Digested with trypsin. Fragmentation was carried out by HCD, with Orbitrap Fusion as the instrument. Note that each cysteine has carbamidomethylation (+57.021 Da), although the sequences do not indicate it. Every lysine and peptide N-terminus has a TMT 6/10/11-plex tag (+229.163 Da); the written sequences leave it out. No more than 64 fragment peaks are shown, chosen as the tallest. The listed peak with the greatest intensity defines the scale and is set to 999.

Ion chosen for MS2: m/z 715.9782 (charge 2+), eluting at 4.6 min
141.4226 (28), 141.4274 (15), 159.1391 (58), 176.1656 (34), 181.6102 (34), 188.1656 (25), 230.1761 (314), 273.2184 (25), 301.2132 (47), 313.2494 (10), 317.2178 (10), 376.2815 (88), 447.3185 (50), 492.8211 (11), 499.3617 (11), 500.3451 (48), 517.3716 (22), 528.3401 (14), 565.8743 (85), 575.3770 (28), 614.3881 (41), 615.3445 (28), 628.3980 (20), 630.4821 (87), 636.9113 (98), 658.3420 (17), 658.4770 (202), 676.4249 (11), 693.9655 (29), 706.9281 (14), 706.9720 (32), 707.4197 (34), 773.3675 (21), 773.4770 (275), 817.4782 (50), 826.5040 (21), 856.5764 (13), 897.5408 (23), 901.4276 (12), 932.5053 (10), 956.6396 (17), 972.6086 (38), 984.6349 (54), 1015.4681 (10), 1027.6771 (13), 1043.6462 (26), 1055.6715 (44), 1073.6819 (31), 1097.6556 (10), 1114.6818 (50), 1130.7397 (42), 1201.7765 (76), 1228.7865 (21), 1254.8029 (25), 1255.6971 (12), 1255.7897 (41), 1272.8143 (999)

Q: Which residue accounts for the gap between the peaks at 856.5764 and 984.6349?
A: Observed 128.0585, residue mass 128.0586, matched to glutamine (Q).

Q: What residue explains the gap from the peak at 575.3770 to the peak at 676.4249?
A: The separation is 101.0479, consistent with threonine (T) at residue mass 101.0477.

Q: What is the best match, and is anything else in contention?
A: AKPTQAK (0.99)

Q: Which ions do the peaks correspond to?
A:
a1 273.2184
b1 301.2132
y1 376.2815
y2 447.3185
b5^2+ 492.8211
b6^2+ 528.3401
y6^2+ 565.8743
y3 575.3770
a2 630.4821
b2 658.4770
y4 676.4249
precursor-18^2+ 706.9720
y5 773.4770
b4 856.5764
a5 956.6396
b5 984.6349
a6 1027.6771
b6 1055.6715
y6 1130.7397

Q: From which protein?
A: Large ribosomal subunit protein uL1 (rplA, P0A7L2), residues 199 to 205.